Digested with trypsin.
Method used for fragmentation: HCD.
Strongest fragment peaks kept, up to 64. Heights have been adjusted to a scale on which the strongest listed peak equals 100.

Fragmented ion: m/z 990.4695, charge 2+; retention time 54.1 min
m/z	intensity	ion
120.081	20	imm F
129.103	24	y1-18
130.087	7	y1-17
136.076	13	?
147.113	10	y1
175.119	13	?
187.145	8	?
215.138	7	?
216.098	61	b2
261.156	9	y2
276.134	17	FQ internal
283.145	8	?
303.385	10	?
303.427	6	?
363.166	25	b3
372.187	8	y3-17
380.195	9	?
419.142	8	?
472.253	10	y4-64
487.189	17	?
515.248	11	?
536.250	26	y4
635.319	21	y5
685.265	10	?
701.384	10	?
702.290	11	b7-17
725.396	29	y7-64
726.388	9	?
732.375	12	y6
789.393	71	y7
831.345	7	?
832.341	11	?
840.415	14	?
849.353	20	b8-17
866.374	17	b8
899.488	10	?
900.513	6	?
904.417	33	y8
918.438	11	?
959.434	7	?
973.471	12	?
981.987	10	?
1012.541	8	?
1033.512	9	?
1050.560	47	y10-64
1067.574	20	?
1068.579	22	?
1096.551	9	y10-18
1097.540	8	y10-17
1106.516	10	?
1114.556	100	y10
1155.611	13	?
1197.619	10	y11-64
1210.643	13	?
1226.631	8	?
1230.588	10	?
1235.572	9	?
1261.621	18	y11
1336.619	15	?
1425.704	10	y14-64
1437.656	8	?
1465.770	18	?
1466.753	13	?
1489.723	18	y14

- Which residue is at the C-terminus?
  The residue is lysine (K).

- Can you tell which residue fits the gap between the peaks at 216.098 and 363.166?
  The two peaks differ by 147.068; this matches phenylalanine (F), residue mass 147.068.

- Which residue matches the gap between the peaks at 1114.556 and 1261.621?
  The residue mass of phenylalanine (F) is 147.068, which matches the gap of 147.065.

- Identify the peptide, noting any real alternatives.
  #1 TNFQGGNFPIDGPVM[Oxidation]QNK, probability 0.99